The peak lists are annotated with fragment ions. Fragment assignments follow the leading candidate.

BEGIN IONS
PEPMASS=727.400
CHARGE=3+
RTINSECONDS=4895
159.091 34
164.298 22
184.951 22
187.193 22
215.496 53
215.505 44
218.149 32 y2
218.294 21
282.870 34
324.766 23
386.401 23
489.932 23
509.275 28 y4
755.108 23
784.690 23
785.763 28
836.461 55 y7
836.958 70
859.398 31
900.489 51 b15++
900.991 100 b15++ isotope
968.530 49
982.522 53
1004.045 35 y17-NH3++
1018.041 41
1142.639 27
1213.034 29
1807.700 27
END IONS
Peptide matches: {"RIQTYLQSTRPIVDQYAK": "60%"}
Measured neutral mass: 2179.178 Da

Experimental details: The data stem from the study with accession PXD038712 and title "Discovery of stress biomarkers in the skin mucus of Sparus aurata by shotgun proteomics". Source organism: Sparus aurata. Recorded for this sample: material: skin mucus; treatment: hypoxia. For digestion, trypsin was used. Spectrometer: Q Exactive.